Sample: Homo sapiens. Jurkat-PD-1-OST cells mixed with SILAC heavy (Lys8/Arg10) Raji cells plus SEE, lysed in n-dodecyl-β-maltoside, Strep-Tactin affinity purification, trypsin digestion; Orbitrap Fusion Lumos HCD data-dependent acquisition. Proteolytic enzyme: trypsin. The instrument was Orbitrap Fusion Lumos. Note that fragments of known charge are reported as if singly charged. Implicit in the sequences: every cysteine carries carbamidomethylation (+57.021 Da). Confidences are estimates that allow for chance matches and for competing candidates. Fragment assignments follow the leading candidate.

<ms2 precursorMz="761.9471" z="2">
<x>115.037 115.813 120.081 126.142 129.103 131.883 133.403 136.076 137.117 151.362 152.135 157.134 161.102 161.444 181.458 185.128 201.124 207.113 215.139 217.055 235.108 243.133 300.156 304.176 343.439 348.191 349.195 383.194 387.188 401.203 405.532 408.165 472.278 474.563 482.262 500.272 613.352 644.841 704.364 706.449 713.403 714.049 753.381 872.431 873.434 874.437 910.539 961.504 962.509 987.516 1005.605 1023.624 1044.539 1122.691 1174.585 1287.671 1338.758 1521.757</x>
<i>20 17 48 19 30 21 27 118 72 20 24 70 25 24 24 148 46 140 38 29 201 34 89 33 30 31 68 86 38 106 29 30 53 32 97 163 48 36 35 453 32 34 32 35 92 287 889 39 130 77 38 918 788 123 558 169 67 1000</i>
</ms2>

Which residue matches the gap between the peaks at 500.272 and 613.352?
A gap of 113.080 fits leucine or isoleucine (L/I), residue mass 113.084.

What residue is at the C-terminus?
R, that is, arginine.

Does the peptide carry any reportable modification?
The answer is yes: a heavy SILAC label on R14.

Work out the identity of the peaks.
706.449 = y(6) | 910.539 = y(8) | 1023.624 = y(9) | 1122.691 = y(10) | 185.128 = b(2) | 300.156 = b(3) | 401.203 = b(4) | 500.272 = b(5) | 613.352 = b(6) | 1338.758 = b(13) | 1005.605 = y(9)-H2O | 383.194 = b(4)-H2O | 482.262 = b(5)-H2O | 157.134 = a(2) | 472.278 = a(5) | 201.124 = internal TV | 215.139 = internal LT | 120.081 = imm F

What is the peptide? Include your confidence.
ALDTVLFGPPLLTR[+10.0083], very strong

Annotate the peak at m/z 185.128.
The ion at m/z 185.128 is b(2), corresponding to the first 2 residues (AL), charge 1+.

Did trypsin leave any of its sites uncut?
None present.

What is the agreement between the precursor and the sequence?
By calculation the m/z is 761.9470, which means an error of +0.1 ppm.

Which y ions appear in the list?
y6, y8, y9 and y10.